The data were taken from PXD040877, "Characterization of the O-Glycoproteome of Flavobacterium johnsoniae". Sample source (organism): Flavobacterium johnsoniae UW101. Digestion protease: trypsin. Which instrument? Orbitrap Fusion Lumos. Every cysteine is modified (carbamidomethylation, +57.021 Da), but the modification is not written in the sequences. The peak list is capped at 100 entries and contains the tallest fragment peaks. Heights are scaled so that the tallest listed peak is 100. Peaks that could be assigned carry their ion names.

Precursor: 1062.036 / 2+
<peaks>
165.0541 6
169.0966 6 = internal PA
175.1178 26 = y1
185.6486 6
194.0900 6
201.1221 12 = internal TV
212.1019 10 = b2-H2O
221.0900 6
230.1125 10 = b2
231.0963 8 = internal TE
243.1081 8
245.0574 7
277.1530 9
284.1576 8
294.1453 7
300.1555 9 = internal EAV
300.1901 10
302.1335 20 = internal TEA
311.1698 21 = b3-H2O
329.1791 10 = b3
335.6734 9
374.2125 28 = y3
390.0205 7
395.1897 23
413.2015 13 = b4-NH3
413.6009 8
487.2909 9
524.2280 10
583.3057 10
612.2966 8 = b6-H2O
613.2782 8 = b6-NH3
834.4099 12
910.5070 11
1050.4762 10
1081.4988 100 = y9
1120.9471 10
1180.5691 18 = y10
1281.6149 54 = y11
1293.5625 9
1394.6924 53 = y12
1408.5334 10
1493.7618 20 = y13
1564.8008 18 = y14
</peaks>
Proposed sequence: QTVTEAVITVPAYFNDAQR (prob. 99%)
Calculated mass: 2122.0695 Da
Matched intensity: 68%
Cleavages seen: 10 of 18
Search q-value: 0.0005
Organism: Flavobacterium johnsoniae